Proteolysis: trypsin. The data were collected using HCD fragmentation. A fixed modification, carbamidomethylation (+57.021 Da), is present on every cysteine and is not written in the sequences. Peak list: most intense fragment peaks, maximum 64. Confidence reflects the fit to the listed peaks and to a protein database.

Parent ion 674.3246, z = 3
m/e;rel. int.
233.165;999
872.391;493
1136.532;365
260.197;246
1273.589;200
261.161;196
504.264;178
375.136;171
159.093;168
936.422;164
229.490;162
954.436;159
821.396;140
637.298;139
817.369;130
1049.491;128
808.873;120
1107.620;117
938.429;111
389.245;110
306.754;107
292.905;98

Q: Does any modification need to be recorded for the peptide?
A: No, none.

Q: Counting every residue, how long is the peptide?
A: Its length is 16 residues.

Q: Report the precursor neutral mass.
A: With 1.00728 as the proton mass, (m/z − 1.00728) × 3 = 2019.952 Da.

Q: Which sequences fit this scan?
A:
  LFQDMLHSIDWMDEIK | 99%

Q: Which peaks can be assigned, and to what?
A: 159.093 -> imm W, 233.165 -> a2, 260.197 -> y2, 261.161 -> b2, 375.136 -> int QDM, 389.245 -> y3, 504.264 -> y4, 637.298 -> y10²⁺, 821.396 -> y6, 872.391 -> b14-H2O²⁺, 936.422 -> y7, 954.436 -> y15²⁺, 1049.491 -> y8, 1136.532 -> y9, 1273.589 -> y10